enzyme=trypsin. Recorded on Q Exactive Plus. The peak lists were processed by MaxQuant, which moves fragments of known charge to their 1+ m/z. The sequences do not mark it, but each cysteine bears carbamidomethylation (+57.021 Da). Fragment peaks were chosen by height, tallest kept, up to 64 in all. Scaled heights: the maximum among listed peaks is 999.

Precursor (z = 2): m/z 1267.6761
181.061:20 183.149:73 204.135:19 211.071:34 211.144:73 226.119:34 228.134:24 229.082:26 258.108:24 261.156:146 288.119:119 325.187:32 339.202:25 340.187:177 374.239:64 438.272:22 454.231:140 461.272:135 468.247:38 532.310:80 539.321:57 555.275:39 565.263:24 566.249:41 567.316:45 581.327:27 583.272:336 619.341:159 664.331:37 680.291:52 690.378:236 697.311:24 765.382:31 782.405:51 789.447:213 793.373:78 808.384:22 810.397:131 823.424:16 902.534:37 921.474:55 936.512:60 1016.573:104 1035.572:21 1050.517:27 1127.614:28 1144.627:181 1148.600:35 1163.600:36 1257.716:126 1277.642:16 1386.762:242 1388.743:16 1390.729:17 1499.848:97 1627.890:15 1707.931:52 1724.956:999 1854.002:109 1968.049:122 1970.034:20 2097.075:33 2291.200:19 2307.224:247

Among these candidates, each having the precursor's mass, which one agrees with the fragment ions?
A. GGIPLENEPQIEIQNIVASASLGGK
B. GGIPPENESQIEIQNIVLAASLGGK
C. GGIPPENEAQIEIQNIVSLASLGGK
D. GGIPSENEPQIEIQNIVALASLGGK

GGIPLENEPQIEIQNIVASASLGGK, choice A.

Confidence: high, 99%
Fragment ions: 204.14 is y2, 261.16 is y3, 374.24 is y4, 461.27 is y5, 532.31 is y6, 619.34 is y7, 690.38 is y8, 789.45 is y9, 902.53 is y10, 1016.57 is y11, 1144.63 is y12, 1257.72 is y13, 1386.76 is y14, 1499.85 is y15, 1627.89 is y16, 1724.96 is y17, 1854.00 is y18, 1968.05 is y19, 2097.08 is y20, 2307.22 is y22, 228.13 is b3, 325.19 is b4, 438.27 is b5, 567.32 is b6, 810.40 is b8, 1148.60 is b11, 1277.64 is b12, 1390.73 is b13, 1127.61 is y12-NH3, 1707.93 is y17-NH3, 664.33 is b7-NH3, 793.37 is b8-NH3, 539.32 is a6, 782.41 is a8, 183.15 is internal IP-CO, 211.14 is internal IP, 226.12 is internal PQ, 339.20 is internal PQI, 340.19 is internal PLE, 454.23 is internal PLEN, 468.25 is internal EPQI, 581.33 is internal PQIEI, 583.27 is internal PLENE